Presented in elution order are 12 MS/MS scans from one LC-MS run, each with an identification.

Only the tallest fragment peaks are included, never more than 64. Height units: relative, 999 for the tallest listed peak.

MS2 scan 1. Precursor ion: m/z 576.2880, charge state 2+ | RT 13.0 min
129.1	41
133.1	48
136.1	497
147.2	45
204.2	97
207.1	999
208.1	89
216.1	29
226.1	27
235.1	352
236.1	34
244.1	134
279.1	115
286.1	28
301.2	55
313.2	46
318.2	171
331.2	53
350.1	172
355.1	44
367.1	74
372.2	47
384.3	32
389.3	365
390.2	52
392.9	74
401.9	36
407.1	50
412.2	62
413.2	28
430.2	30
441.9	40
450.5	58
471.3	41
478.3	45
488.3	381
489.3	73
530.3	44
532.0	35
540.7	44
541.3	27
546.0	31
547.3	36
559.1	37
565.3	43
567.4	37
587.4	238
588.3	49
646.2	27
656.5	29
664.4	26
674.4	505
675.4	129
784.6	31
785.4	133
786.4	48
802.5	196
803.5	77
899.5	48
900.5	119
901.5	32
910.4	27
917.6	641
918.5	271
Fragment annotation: {"147.2": "y1", "204.2": "y2", "318.2": "y3", "389.3": "y4", "488.3": "y5", "587.4": "y6", "674.4": "y7", "802.5": "y8", "917.6": "y9", "235.1": "b2", "350.1": "b3", "478.3": "b4", "565.3": "b5", "664.4": "b6", "129.1": "y1-H2O", "301.2": "y3-NH3", "372.2": "y4-NH3", "471.3": "y5-NH3", "656.5": "y7-H2O", "784.6": "y8-H2O", "785.4": "y8-NH3", "899.5": "y9-H2O", "900.5": "y9-NH3", "547.3": "b5-H2O", "646.2": "b6-H2O", "207.1": "a2", "136.1": "imm. Y", "390.2": "y4 isotope", "489.3": "y5 isotope", "588.3": "y6 isotope", "675.4": "y7 isotope", "786.4": "y8-NH3 isotope", "803.5": "y8 isotope", "901.5": "y9-NH3 isotope", "918.5": "y9 isotope"}
Best hit: AYDQSVVANGK, probability 0.99
PTMs: none
Formula: C49H78N14O18
Share of listed intensity explained: 81%
Backbone bonds with an ion: 9 of 10

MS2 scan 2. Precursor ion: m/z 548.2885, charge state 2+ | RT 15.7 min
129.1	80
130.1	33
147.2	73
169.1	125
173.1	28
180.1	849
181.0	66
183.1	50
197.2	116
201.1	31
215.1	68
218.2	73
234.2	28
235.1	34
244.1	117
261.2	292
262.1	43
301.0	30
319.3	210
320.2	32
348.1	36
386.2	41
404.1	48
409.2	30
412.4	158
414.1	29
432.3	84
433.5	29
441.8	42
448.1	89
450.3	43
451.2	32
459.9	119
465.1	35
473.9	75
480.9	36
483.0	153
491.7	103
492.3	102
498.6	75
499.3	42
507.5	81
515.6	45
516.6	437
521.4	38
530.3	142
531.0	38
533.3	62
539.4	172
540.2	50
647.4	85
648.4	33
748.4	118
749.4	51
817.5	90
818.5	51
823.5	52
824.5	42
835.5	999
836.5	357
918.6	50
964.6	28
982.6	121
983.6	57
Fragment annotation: {"147.2": "y1", "218.2": "y2", "319.3": "y3", "432.3": "y4", "533.3": "y5", "647.4": "y6", "748.4": "y7", "835.5": "y8", "982.6": "y9", "491.7": "y9++", "261.2": "b2", "348.1": "b3", "129.1": "y1-H2O", "201.1": "y2-NH3", "817.5": "y8-H2O", "964.6": "y9-H2O", "483.0": "y9-H2O++", "244.1": "b2-NH3", "539.4": "parent-H2O++", "433.5": "y4 isotope", "648.4": "y6 isotope", "836.5": "y8 isotope", "983.6": "y9 isotope"}
Best hit: LM[Oxidation]STNTITAK, probability 0.99
PTMs: oxidation on M2
Formula: C45H82N12O17S
Share of listed intensity explained: 49%
Backbone bonds with an ion: 9 of 9

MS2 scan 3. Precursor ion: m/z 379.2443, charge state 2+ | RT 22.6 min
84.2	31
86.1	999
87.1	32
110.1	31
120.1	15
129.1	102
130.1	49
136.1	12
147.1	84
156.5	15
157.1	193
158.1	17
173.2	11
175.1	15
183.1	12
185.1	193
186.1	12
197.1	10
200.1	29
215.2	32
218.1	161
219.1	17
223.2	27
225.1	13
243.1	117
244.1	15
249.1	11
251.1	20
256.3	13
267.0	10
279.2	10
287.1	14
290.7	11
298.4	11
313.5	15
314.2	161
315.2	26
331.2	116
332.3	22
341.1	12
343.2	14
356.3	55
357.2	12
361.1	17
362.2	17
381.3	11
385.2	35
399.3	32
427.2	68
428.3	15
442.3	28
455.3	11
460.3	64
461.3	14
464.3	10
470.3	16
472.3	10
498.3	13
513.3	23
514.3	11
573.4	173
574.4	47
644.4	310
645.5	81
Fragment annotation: {"147.1": "y1", "218.1": "y2", "331.2": "y3", "460.3": "y4", "573.4": "y5", "644.4": "y6", "185.1": "b2", "427.2": "b4", "129.1": "y1-H2O", "200.1": "y2-H2O", "314.2": "y3-NH3", "442.3": "y4-H2O", "157.1": "a2", "399.3": "a4", "428.3": "b4 isotope", "461.3": "y4 isotope", "574.4": "y5 isotope", "645.5": "y6 isotope"}
Best hit: IALEIAK, probability 0.99
PTMs: none
Formula: C35H64N8O10
Share of listed intensity explained: 49%
Backbone bonds with an ion: 6 of 6

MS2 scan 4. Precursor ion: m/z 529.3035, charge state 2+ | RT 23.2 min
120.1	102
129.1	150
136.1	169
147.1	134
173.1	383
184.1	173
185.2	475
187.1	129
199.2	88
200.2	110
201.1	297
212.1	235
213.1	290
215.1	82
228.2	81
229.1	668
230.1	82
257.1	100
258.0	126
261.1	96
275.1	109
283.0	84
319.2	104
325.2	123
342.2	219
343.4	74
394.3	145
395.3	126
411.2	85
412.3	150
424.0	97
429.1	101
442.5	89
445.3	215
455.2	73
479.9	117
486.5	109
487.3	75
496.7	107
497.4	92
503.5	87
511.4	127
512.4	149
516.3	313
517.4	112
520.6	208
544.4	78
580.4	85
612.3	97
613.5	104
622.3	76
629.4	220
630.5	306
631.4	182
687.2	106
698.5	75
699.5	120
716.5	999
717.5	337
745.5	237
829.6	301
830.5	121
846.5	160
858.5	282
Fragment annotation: {"147.1": "y1", "275.1": "y2", "445.3": "y4", "516.3": "y5", "629.4": "y6", "716.5": "y7", "829.6": "y8", "229.1": "b2", "342.2": "b3", "429.1": "b4", "613.5": "b6", "129.1": "y1-H2O", "257.1": "y2-H2O", "698.5": "y7-H2O", "212.1": "b2-NH3", "325.2": "b3-NH3", "411.2": "b4-H2O", "412.3": "b4-NH3", "201.1": "a2", "520.6": "parent-H2O++", "517.4": "y5 isotope", "717.5": "y7 isotope", "830.5": "y8 isotope"}
Best hit: NNISLAGIQK, probability 0.99
PTMs: none
Formula: C45H80N14O15
Share of listed intensity explained: 48%
Backbone bonds with an ion: 7 of 9

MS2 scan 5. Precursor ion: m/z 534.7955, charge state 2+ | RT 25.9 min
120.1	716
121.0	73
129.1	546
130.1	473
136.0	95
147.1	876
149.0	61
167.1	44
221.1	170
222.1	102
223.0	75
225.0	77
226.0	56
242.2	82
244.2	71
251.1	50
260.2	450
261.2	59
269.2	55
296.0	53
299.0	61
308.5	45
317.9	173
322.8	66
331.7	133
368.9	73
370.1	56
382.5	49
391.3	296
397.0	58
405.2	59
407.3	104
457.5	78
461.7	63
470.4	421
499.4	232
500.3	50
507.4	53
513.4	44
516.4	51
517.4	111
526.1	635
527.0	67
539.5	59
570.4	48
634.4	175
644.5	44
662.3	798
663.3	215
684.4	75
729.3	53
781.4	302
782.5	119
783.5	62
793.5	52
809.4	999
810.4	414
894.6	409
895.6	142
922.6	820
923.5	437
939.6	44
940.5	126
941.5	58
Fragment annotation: {"147.1": "y1", "260.2": "y2", "407.3": "y3", "570.4": "y4", "684.4": "y5", "939.6": "y7", "470.4": "y7++", "499.4": "b4", "662.3": "b5", "331.7": "b5++", "809.4": "b6", "922.6": "b7", "129.1": "y1-H2O", "242.2": "y2-H2O", "269.2": "b2-NH3", "634.4": "a5", "526.1": "parent-H2O++", "120.1": "imm. F", "136.0": "imm. Y", "500.3": "b4 isotope", "663.3": "b5 isotope", "810.4": "b6 isotope", "923.5": "b7 isotope"}
Best hit: ERVNYFLK, probability 0.99
PTMs: none
Formula: C50H77N13O13
Share of listed intensity explained: 67%
Backbone bonds with an ion: 6 of 7

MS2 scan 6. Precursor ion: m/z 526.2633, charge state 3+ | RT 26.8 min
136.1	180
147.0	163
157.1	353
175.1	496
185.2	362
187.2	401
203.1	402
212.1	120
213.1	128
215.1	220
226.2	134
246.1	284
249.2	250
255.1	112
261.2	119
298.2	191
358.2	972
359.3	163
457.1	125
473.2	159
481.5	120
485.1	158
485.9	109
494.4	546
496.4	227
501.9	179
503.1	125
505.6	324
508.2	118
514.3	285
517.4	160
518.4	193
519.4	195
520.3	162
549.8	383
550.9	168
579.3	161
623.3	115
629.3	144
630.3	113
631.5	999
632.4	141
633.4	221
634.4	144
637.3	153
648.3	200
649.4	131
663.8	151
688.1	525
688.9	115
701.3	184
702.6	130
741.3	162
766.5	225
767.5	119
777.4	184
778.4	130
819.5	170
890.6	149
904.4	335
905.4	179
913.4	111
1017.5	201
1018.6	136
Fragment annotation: {"147.0": "y1", "261.2": "y2", "358.2": "y3", "473.2": "y4", "629.3": "y6", "766.5": "y7", "913.4": "y8", "514.3": "y9++", "549.8": "y10++", "631.5": "y11++", "688.1": "y12++", "203.1": "b2", "185.2": "b2-H2O", "298.2": "b3-H2O", "494.4": "b9-H2O++", "175.1": "a2", "136.1": "imm. Y", "359.3": "y3 isotope", "767.5": "y7 isotope"}
Best hit: TTIYANFHGVDPNK, probability 0.99
PTMs: none
Formula: C71H105N19O22
Share of listed intensity explained: 45%
Backbone bonds with an ion: 11 of 13

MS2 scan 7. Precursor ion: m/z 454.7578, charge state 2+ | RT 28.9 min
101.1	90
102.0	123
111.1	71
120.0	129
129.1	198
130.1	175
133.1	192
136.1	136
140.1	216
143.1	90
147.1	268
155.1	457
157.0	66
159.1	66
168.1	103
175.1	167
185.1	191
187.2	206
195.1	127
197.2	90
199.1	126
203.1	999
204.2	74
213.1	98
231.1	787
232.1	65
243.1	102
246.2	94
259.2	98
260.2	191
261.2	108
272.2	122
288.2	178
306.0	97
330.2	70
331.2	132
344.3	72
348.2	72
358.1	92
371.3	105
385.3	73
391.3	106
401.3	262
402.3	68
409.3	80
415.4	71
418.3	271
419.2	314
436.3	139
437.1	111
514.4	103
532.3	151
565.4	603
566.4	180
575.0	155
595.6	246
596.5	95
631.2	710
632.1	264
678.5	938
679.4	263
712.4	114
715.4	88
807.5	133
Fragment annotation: {"147.1": "y1", "260.2": "y2", "331.2": "y3", "418.3": "y4", "565.4": "y5", "678.5": "y6", "807.5": "y7", "231.1": "b2", "344.3": "b3", "129.1": "y1-H2O", "243.1": "y2-NH3", "401.3": "y4-NH3", "213.1": "b2-H2O", "203.1": "a2", "120.0": "imm. F", "402.3": "y4-NH3 isotope", "566.4": "y5 isotope", "679.4": "y6 isotope"}
Best hit: TEIFSAIK, probability 0.99
PTMs: none
Formula: C42H69N9O13
Share of listed intensity explained: 46%
Backbone bonds with an ion: 7 of 7

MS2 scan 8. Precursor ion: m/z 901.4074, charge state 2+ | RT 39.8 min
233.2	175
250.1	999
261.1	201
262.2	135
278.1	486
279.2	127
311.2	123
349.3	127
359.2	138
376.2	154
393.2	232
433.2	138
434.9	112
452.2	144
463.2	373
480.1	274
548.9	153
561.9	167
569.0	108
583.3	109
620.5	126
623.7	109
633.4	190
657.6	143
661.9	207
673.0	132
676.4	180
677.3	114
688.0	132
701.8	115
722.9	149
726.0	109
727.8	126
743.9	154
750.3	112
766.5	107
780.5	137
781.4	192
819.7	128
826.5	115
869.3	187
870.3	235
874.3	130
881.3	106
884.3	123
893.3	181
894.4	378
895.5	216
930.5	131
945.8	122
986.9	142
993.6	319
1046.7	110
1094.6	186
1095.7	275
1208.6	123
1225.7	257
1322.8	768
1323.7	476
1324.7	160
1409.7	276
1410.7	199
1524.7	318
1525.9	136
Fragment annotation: {"349.3": "y3", "463.2": "y4", "633.4": "y6", "780.5": "y7", "894.4": "y8", "993.6": "y9", "1094.6": "y10", "1225.7": "y11", "1322.8": "y12", "661.9": "y12++", "1409.7": "y13", "1524.7": "y14", "278.1": "b2", "393.2": "b3", "480.1": "b4", "261.1": "b2-NH3", "376.2": "b3-NH3", "250.1": "a2", "452.2": "a4", "781.4": "a7", "1208.6": "b11-H2O or y11-NH3", "895.5": "y8 isotope", "1323.7": "y12 isotope", "1410.7": "y13 isotope", "1525.9": "y14 isotope"}
Best hit: NYDSPMTVNFGINSDK, probability 0.99
PTMs: none
Formula: C77H116N20O28S
Share of listed intensity explained: 58%
Backbone bonds with an ion: 11 of 15

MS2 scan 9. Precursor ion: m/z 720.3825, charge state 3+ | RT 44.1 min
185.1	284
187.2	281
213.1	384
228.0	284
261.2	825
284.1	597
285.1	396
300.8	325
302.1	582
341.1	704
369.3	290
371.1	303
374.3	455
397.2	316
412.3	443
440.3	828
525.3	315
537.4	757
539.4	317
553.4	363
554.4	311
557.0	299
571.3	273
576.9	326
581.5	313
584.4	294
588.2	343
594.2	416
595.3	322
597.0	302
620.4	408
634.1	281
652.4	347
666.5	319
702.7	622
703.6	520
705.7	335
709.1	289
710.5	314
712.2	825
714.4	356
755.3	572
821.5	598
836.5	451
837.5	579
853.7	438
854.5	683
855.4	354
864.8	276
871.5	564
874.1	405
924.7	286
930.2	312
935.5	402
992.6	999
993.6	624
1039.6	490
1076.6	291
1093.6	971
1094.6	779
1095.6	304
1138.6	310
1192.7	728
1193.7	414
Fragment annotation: {"261.2": "y2", "374.3": "y3", "537.4": "y4", "821.5": "y7", "935.5": "y8", "992.6": "y9", "1093.6": "y10", "1192.7": "y11", "597.0": "y11++", "302.1": "b3", "854.5": "b8", "584.4": "b11++", "1076.6": "y10-NH3", "213.1": "b2-H2O", "397.2": "b4-H2O", "755.3": "b7 or b15++", "714.4": "parent-H2O+++", "855.4": "b8 isotope", "993.6": "y9 isotope", "1094.6": "y10 isotope", "1193.7": "y11 isotope"}
Best hit: ETALPENVIVTGNGNLYINK, probability 0.99
PTMs: none
Formula: C95H155N25O32
Share of listed intensity explained: 41%
Backbone bonds with an ion: 10 of 19

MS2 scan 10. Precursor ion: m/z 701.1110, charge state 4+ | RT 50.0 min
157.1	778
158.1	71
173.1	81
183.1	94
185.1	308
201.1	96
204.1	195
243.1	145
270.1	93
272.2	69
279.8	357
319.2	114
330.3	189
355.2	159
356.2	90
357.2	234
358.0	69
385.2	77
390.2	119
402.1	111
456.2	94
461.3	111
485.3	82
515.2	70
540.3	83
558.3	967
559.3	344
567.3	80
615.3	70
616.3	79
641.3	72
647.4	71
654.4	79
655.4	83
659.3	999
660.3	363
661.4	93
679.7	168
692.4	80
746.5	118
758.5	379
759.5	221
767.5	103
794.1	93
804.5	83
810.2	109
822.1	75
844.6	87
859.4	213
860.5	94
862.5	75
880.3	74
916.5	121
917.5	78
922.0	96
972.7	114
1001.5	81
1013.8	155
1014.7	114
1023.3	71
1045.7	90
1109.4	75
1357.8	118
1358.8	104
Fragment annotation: {"204.1": "y2", "319.2": "y3", "390.2": "y4", "461.3": "y5", "558.3": "y6", "279.8": "y6++", "659.3": "y7", "330.3": "y7++", "758.5": "y8", "859.4": "y9", "185.1": "b2", "357.2": "b4", "567.3": "b6", "654.4": "b7", "767.5": "b8", "1357.8": "b13", "540.3": "y6-H2O", "641.3": "y7-H2O", "157.1": "a2", "358.0": "b4 isotope", "559.3": "y6 isotope", "660.3": "y7 isotope", "759.5": "y8 isotope", "860.5": "y9 isotope", "1358.8": "b13 isotope"}
Best hit: AIGDPLSIDTKFVALGDNDTVTPAADGK, probability 0.99
PTMs: none
Formula: C122H197N31O44
Share of listed intensity explained: 64%
Backbone bonds with an ion: 14 of 27

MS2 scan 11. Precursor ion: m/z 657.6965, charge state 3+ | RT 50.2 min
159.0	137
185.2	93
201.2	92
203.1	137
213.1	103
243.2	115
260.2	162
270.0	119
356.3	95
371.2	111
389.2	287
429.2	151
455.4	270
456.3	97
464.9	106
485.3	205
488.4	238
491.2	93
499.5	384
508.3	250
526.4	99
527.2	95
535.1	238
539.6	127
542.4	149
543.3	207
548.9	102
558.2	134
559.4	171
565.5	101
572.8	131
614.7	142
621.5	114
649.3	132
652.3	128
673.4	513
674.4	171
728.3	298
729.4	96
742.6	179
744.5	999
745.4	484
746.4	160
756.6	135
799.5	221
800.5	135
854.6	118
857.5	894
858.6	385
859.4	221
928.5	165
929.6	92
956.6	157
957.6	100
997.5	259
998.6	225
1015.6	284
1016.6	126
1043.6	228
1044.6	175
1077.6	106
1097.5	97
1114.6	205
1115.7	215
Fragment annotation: {"260.2": "y2", "389.2": "y3", "488.4": "y4", "559.4": "y5", "673.4": "y6", "744.5": "y7", "857.5": "y8", "956.6": "y9", "1043.6": "y10", "243.2": "b2", "356.3": "b3", "455.4": "b4", "542.4": "b5", "728.3": "b7", "928.5": "b9", "464.9": "b9++", "1015.6": "b10", "508.3": "b10++", "1114.6": "b11", "558.2": "b11++", "742.6": "b15++", "371.2": "y3-H2O", "997.5": "b10-H2O", "499.5": "b10-H2O++", "548.9": "b11-H2O++", "799.5": "b8 or y16-H2O++", "456.3": "b4 isotope", "674.4": "y6 isotope", "729.4": "b7 isotope", "745.4": "y7 isotope", "858.6": "y8 isotope", "929.6": "b9 isotope", "957.6": "y9 isotope", "1016.6": "b10 isotope", "1044.6": "y10 isotope"}
Best hit: NKLVSGEAESVLANAVEIK, probability 0.99
PTMs: none
Formula: C85H147N23O30
Share of listed intensity explained: 68%
Backbone bonds with an ion: 14 of 18

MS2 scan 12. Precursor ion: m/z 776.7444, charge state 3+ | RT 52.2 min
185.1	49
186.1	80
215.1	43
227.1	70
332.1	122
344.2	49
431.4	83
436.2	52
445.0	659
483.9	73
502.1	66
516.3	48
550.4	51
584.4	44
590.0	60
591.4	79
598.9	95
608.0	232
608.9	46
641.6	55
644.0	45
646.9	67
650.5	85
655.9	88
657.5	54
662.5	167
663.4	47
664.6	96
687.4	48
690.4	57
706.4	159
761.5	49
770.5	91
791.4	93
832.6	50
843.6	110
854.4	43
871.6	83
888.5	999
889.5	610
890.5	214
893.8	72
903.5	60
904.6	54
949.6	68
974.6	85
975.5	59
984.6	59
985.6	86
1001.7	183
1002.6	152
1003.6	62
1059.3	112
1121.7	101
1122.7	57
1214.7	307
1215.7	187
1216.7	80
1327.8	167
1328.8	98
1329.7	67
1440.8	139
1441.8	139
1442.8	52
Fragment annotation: {"591.4": "y5", "662.5": "y6", "332.1": "y6++", "791.4": "y7", "888.5": "y8", "445.0": "y8++", "1001.7": "y9", "584.4": "b5", "641.6": "b6", "770.5": "b7", "550.4": "b10++", "1214.7": "b11", "608.0": "b11++", "1327.8": "b12", "664.6": "b12++", "1440.8": "b13", "854.4": "b8-NH3", "598.9": "b11-H2O++", "843.6": "a8", "871.6": "b8 or y8-NH3", "663.4": "y6 isotope", "889.5": "y8 isotope", "1215.7": "b11 isotope", "1328.8": "b12 isotope", "1441.8": "b13 isotope"}
Best hit: ERLANGETLDDILPEAFAVVR, probability 0.99
PTMs: none
Formula: C102H166N28O34
Share of listed intensity explained: 63%
Backbone bonds with an ion: 10 of 20

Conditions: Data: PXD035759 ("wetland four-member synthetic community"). The sample: organism: Ruminiclostridium cellulolyticum + Desulfovibrio vulgaris + Methanospirillum hungatei + Methanosaeta concilii; strain: H10 + Hildenborough + JF-1 + GP6; material: cells (quad-culture cell pellet); medium: modified VM medium with 10 g/L cellulose. Enzymatic digestion was performed using trypsin. The fragmentation method was HCD, and the measurements were made on LTQ Orbitrap Elite. The fragment scans are low resolution (about ±0.5 m/z).